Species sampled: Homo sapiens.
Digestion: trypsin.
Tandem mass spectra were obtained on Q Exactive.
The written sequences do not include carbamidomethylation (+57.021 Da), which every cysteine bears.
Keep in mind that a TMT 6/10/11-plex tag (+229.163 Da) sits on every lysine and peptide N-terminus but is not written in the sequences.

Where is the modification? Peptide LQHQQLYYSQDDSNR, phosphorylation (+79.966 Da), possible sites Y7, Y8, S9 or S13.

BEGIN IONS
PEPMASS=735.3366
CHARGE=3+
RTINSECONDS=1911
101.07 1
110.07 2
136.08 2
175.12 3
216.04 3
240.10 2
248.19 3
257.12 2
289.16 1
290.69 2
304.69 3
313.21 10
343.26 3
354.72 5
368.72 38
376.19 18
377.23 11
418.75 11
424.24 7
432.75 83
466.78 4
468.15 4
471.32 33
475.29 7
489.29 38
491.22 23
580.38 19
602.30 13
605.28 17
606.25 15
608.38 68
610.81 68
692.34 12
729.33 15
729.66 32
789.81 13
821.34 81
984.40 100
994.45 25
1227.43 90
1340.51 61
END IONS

The ion evidence from b7++ at 610.81 and y8 at 984.40 matches a modified Y7 and not a modification on Y8. Evidence: b7++ at 610.81, y7 at 821.34 and y8 at 984.40. Fits Y7. Does not fit S9. Judged by b7++ at 610.81, y7 at 821.34 and y8 at 984.40, the fit is to Y7 and not to S13. site: Y7 | peptide: LQHQQLY[+79.9663]YSQDDSNR.

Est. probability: 0.98
Peak annotations: y1 175.12, y2 289.16, y3 376.19, y4 491.22, y5 606.25, y7 821.34, y8 984.40, y9 1227.43, y10 1340.51, b1 343.26, b2 471.32, b3 608.38, b3++ 304.69, b4++ 368.72, b5++ 432.75, b6++ 489.29, b7++ 610.81, b8++ 692.34, y12-H2O++ 789.81, b5-NH3++ 424.24, b7-NH3++ 602.30, a3 580.38, precursor-H2O+++ 729.33, precursor-NH3+++ 729.66, internal QQ 257.12, immonium Q 101.07, immonium H 110.07, immonium Y 136.08, immonium Y(ph) 216.04